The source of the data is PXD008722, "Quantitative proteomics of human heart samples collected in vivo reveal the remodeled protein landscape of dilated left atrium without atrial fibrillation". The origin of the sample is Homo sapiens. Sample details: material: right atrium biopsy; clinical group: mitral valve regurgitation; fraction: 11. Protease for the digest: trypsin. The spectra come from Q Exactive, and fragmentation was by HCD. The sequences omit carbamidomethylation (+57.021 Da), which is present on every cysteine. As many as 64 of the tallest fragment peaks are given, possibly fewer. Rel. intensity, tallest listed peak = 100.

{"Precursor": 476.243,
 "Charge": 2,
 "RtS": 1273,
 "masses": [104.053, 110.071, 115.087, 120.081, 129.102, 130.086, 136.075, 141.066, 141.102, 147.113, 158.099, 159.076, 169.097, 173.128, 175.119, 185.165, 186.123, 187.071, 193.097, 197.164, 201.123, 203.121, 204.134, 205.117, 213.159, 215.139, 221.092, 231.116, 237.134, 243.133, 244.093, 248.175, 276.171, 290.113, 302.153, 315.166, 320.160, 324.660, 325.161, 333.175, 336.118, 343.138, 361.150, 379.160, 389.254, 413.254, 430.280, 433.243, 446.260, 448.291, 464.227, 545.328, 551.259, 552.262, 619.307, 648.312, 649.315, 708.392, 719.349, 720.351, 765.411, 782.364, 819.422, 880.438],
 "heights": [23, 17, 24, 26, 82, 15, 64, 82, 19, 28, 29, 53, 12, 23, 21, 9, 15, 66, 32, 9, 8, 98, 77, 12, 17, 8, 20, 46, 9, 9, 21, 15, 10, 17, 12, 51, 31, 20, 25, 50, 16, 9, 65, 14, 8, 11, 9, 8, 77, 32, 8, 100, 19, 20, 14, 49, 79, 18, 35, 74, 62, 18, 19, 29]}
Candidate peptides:
- ADGYVLEGK 99%
Mods: none | Cleavages seen: 8 of 8 | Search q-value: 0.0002 | From protein: Small ribosomal subunit protein eS8 (RPS8, P62241) | Protein positions: 185-193 | Protein's organism: Homo sapiens | Order not shown by the fragments: none
Explained peaks:
129.102  y1-H2O
130.086  y1-NH3
136.075  imm. Y
147.113  y1
159.076  a2
186.123  y2-H2O
187.071  b2
204.134  y2
244.093  b3
315.166  y3-H2O
320.160  GYV internal
333.175  y3
336.118  DGY internal
433.243  GYVL internal
446.260  y4
545.328  y5
619.307  b6
708.392  y6
765.411  y7
880.438  y8